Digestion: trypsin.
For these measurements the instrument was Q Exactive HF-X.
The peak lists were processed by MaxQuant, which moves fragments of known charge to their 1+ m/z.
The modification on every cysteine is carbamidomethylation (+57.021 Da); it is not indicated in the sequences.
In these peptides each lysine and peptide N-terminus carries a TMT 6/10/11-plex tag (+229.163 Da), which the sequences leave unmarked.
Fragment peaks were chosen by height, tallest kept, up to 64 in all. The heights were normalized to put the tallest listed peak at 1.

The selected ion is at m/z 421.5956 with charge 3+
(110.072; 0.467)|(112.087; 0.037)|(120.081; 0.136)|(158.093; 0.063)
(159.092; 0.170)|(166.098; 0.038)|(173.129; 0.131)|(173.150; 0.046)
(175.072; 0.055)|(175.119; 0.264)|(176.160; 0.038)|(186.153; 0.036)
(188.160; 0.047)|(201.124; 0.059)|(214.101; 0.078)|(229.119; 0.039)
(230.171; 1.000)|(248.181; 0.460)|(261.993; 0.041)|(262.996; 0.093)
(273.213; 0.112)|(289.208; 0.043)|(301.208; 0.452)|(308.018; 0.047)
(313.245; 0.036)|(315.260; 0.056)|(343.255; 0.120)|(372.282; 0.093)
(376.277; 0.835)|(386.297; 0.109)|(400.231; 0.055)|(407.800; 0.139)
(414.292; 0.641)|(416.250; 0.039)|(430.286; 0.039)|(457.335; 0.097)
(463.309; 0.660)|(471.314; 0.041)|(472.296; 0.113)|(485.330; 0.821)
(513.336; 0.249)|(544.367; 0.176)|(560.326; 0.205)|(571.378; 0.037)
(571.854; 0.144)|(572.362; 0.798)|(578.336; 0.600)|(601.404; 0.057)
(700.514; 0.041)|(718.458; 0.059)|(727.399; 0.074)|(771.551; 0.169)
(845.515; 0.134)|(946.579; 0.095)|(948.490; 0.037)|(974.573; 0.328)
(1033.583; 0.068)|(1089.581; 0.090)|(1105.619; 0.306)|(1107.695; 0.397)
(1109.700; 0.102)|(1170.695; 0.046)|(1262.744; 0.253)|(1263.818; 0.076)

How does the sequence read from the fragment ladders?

Precursor record: m/z 421.5956 | charge 3+ | neutral mass 1261.765 Da.

y ions in order from the C-terminus, measured from water plus a proton (19.018):
y1 376.277: +357.259 = K(+229.16)
y2 463.309: +87.032 = S
y3 578.336: +115.027 = D
MH+ - last y ion: 684.44 = an open gap

Here is the b series, read from the N-terminus and starting from a proton (1.007):
b1 301.208: +300.201 = A with the terminal +229.16
b2 414.292: +113.084 = L/I
b3 485.330: +71.038 = A
b4 572.362: +87.032 = S

Across the two ladders, b 572.362 to the complement of y 578.336: 113.08 = L/I

Sequence matched: ALASIDSK (theoretical mass 1261.765 Da). Note that the steps do not separate L from I.

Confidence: 99%
Fragment matches: {"173.129": "internal SI-CO", "201.124": "internal SI", "229.119": "internal ID", "230.171": "intact tag", "273.213": "a1", "301.208": "b1", "376.277": "y1", "386.297": "a2", "414.292": "b2", "457.335": "a3", "463.309": "y2", "485.330": "b3", "544.367": "a4", "560.326": "y3-H2O", "572.362": "b4", "578.336": "y3"}